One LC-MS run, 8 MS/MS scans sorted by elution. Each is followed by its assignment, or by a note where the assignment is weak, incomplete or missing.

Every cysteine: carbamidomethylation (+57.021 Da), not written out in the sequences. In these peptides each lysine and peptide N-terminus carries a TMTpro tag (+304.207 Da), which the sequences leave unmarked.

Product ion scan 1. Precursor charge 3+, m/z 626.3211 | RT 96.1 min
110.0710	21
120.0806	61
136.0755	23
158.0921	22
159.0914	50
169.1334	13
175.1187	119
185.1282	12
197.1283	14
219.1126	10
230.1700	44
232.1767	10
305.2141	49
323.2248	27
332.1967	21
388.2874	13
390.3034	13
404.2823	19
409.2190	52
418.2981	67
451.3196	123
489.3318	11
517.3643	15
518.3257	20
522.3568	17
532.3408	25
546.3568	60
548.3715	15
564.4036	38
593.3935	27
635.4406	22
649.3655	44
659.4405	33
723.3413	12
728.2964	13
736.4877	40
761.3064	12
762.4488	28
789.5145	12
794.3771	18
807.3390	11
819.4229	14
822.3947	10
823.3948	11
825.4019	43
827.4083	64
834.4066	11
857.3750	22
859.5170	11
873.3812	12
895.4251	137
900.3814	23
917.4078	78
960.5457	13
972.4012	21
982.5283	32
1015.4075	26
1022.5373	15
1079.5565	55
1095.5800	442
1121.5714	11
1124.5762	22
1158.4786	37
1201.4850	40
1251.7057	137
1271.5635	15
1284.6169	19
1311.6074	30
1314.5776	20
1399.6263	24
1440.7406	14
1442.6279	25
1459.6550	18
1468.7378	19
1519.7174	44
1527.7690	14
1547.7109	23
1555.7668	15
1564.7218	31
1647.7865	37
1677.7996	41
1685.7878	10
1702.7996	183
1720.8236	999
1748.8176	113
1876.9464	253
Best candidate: LQIWDTAGQESFR + a sodium ion in place of a proton (+21.982 Da) (site open)
Match probability: 90%
Runners-up: nothing close
Peak annotations:
precursor	1876.9464
y8	895.4251
y1	175.1187
b1	418.2981
imm F	120.0806
b2	546.3568
y3	409.2190
imm W	159.0914
tag ion	305.2141
y10-NH3	1201.4850
b3	659.4405
b5	982.5283
y9-NH3	1015.4075
y12-NH3	1442.6279
y1-NH3	158.0921
y11-NH3	1314.5776
b10	1468.7378
y12	1459.6550
y7	794.3771
b11	1555.7668
a10	1440.7406
a11	1527.7690
a1	390.3034
y6	723.3413

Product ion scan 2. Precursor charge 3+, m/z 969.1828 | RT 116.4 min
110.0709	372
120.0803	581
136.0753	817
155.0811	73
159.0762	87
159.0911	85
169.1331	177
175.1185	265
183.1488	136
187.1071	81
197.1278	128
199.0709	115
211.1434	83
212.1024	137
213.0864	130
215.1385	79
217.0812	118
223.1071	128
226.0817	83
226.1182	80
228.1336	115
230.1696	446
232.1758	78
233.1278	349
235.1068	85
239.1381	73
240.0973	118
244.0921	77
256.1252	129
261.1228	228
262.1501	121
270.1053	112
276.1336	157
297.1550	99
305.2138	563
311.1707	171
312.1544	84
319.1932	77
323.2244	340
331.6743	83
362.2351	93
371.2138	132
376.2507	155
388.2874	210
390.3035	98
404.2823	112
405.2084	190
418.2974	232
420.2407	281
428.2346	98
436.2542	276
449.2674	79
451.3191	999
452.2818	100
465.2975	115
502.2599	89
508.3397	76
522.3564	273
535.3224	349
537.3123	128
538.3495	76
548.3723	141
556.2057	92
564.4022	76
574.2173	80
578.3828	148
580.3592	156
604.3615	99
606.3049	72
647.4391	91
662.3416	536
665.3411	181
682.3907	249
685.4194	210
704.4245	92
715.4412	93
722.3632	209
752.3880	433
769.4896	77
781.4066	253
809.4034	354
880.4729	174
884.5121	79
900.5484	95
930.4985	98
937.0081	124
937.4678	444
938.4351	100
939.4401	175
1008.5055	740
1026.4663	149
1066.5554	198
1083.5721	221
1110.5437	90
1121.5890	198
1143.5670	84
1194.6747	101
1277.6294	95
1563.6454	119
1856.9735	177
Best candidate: N(deam)NQFQALLQYADPVNAQYAK
Match probability: 95%
Runners-up: nothing close
Mods: deamidation on N1
Error: -0.0 ppm
Share of listed intensity explained: 35%
Peak annotations:
y1	451.3191
imm Y	136.0753
b6	1008.5055
imm F	120.0803
tag ion	305.2138
b3	662.3416
b5	937.4678
b4	809.4034
b1	420.2407
y2	522.3564
y3	685.4194
b7	1121.5890
internal PVN	311.1707
y8	1194.6747
internal DPV	312.1544
y5	884.5121

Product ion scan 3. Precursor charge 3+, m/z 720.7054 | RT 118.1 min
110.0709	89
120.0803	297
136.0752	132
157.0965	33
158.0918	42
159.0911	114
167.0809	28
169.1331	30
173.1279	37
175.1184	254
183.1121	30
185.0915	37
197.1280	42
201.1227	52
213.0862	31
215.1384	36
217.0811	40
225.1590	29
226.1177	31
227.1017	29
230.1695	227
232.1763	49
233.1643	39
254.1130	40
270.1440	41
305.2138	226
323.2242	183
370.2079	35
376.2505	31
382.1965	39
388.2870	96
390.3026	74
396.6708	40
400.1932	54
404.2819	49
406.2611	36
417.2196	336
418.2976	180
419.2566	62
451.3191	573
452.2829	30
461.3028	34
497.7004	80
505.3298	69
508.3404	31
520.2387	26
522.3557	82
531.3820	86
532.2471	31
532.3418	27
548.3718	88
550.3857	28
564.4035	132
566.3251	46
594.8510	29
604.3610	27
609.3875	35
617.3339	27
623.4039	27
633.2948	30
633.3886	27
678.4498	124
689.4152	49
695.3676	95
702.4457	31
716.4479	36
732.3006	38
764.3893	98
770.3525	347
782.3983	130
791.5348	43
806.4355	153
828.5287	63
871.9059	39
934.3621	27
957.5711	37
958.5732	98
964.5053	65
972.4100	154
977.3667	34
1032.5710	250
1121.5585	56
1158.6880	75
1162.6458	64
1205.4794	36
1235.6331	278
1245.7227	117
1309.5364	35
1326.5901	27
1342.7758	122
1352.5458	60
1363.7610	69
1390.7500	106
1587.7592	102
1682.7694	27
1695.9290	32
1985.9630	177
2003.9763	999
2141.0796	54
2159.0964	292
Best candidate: ILFIFIDSDHTDNQR plus a sodium ion in place of a proton (+21.982 Da), site not determined
Match probability: 90%
Runners-up: nothing close
Peak annotations:
y6	770.3525
y3	417.2196
imm F	120.0803
y1	175.1184
tag ion	305.2138
b1	418.2976
y8	972.4100
b3	678.4498
b9	1390.7500
imm H	110.0709
b2	531.3820
a1	390.3026
y11-NH3	1352.5458
y3-NH3	400.1932
b4	791.5348
y1-NH3	158.0918
y14++	871.9059
y10-NH3	1205.4794
y4	532.2471
y5	633.2948

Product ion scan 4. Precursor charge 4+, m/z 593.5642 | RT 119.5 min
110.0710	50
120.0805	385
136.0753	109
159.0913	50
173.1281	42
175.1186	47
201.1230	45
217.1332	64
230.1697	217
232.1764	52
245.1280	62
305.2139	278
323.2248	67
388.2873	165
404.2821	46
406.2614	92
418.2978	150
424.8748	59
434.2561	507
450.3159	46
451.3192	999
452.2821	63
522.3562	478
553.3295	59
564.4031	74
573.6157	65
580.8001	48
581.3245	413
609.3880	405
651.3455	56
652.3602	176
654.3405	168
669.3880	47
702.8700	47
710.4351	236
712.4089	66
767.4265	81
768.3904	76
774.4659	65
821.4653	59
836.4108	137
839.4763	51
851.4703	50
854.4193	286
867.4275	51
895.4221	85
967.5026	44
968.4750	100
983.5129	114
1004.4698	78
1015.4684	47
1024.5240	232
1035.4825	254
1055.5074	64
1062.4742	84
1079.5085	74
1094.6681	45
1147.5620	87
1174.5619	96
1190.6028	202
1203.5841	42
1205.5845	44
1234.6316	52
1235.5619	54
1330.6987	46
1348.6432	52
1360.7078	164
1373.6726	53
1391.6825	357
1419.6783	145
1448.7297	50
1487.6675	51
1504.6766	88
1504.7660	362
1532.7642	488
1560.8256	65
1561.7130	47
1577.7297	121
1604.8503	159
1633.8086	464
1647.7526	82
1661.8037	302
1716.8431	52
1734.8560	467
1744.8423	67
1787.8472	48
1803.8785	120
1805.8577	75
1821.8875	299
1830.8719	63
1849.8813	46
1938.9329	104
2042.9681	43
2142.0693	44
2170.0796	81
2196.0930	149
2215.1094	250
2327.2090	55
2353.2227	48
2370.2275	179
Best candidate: no reliable match

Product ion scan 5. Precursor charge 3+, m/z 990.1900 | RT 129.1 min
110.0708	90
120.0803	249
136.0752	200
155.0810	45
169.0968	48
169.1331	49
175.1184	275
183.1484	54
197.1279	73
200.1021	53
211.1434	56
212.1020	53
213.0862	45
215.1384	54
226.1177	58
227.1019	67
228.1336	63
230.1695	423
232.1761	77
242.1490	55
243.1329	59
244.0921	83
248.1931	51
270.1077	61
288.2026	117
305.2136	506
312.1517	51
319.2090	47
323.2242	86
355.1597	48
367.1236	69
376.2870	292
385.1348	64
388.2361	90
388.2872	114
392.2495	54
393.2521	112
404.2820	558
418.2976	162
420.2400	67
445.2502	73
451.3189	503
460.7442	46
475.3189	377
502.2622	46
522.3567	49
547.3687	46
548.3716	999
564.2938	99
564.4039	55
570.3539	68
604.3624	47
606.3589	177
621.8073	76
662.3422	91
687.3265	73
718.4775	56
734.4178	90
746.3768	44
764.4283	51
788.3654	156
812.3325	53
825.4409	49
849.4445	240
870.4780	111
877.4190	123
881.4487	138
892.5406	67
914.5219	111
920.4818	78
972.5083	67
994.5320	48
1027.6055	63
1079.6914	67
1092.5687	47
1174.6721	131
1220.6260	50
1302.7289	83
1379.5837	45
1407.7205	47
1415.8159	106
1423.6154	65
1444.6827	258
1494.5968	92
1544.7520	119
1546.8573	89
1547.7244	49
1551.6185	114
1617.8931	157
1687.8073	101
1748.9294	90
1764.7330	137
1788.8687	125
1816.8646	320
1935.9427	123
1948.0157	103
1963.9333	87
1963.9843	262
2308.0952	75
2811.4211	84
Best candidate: no peptide assigned

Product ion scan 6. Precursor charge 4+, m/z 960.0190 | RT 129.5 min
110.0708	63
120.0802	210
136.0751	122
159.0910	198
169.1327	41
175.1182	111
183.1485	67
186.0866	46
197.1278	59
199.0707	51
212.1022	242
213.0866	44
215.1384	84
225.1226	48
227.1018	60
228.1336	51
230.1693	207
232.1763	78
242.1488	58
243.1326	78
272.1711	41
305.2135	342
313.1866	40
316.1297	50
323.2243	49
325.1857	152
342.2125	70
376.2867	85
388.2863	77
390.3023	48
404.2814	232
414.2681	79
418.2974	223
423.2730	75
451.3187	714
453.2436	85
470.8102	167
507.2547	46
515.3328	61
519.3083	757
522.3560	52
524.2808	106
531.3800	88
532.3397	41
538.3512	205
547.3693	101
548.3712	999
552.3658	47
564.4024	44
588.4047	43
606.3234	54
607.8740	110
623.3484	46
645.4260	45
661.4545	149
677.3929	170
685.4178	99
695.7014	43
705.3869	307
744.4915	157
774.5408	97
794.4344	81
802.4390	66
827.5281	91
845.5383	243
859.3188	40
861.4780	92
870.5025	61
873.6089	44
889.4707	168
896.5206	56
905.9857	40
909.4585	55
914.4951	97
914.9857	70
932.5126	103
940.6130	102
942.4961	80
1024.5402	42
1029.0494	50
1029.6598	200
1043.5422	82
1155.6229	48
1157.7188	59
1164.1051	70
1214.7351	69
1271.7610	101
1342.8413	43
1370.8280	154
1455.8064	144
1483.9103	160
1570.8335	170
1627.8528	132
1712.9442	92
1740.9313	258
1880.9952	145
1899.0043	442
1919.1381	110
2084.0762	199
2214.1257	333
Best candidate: INFDDNKDGLSAWELIELIGN(deam)GQFSK
Match probability: 90%
Runners-up: nothing close
Mods: deamidation on N21
Error: +0.4 ppm
Share of listed intensity explained: 33%
Peak annotations:
y1	451.3187
b12	1899.0043
tag ion	305.2135
b14	2214.1257
b10	1740.9313
b1	418.2974
imm F	120.0802
y2	538.3512
imm W	159.0910
b8	1570.8335
b12-H2O	1880.9952
b7	1455.8064
b9	1627.8528
y3	685.4178
b11++	914.4951
a10	1712.9442
b4	794.4344
b15++	1164.1051
y5	870.5025
b5	909.4585
a1	390.3023
y8	1155.6229
y7-H2O	1024.5402
b2	532.3397

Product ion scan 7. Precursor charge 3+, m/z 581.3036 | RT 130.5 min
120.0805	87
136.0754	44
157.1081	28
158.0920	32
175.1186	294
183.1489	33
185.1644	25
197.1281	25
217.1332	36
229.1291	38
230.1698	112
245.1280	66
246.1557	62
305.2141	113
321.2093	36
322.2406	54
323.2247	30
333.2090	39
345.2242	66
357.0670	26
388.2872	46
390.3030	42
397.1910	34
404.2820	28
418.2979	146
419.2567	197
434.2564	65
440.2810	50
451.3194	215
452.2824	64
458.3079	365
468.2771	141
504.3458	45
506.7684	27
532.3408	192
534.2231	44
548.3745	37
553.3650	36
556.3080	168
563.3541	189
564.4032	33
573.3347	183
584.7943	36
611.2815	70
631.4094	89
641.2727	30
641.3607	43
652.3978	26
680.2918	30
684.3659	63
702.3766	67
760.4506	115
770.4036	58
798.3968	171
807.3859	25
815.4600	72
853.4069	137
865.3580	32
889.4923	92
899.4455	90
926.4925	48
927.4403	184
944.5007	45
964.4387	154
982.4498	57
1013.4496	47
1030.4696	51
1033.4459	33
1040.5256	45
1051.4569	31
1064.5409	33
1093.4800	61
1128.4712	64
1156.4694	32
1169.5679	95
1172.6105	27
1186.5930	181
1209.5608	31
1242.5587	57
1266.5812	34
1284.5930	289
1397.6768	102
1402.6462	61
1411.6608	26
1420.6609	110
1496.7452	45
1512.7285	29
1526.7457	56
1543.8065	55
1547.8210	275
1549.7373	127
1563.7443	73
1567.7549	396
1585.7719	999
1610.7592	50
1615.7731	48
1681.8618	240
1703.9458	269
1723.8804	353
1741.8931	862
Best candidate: NIVEEIEDLVAR with a calcium ion in place of two protons (+37.947 Da) (unlocalised)
Match probability: 90%
Runners-up: nothing close
Peak annotations:
precursor	1741.8931
y4	458.3079
y1	175.1186
b8	1284.5930
b1	419.2567
b2	532.3408
b5	927.4403
y5	573.3347
b4	798.3968
y5-NH3	556.3080
tag ion	305.2141
b9	1397.6768
b7	1169.5679
a5	899.4455
b3	631.4094
y7	815.4600
y6	702.3766
y3	345.2242
y6-H2O	684.3659
y2	246.1557
y9-H2O	1093.4800
a4	770.4036
y8-H2O	926.4925
b6	1040.5256
b10	1496.7452
a2	504.3458
y8	944.5007
y2-NH3	229.1291
b8-H2O	1266.5812
y1-NH3	158.0920
y1-H2O	157.1081

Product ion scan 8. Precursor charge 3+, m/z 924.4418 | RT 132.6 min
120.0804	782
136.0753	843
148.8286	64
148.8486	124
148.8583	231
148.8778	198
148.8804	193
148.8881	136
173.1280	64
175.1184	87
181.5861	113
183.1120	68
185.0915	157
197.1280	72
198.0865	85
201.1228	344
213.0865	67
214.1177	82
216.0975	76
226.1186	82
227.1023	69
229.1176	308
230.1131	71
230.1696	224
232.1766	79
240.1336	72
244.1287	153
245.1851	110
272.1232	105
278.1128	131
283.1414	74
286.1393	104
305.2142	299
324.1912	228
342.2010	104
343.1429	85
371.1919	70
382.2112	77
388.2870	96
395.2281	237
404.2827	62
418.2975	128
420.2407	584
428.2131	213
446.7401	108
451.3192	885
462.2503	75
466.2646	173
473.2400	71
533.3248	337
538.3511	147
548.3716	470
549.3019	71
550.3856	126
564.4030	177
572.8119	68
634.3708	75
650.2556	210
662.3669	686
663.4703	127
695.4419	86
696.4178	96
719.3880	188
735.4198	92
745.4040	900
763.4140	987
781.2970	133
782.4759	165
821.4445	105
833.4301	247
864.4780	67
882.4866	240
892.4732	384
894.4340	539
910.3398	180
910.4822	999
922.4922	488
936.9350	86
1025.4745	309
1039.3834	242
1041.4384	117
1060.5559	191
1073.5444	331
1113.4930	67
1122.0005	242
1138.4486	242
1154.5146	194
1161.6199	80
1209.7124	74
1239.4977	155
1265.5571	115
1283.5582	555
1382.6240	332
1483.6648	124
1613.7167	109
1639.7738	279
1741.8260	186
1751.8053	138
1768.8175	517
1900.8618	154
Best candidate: DIETFYNTTVEEMPMNVADLI with a sodium ion in place of a proton (+21.982 Da); the site is not settled
Match probability: 90%
Runners-up: nothing close
Peak annotations:
b5	910.4822
b4	763.4140
b4-H2O	745.4040
imm Y	136.0753
imm F	120.0804
b3	662.3669
b1	420.2407
y11	1283.5582
y8	894.4340
b5-H2O	892.4732
internal TV	201.1228
b2	533.3248
y12	1382.6240
b6	1073.5444
y9	1025.4745
internal VE	229.1176
tag ion	305.2142
a5	882.4866
internal PMNVAD(na)	650.2556
y10	1154.5146
internal YN	278.1128
y13	1483.6648
y11-H2O	1265.5571
y2	245.1851
a4	735.4198
internal NT-H2O	198.0865
internal PMN	343.1429
internal NV	214.1177
internal NT	216.0975
a3	634.3708
internal TV-H2O	183.1120
internal TV-CO	173.1280

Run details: This sample is of Mus musculus origin. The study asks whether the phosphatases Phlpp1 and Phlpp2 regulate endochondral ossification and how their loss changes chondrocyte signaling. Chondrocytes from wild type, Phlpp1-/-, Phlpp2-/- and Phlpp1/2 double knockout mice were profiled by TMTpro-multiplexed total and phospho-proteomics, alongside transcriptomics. Digest: trypsin. Mass spectrometer: Orbitrap Fusion Lumos.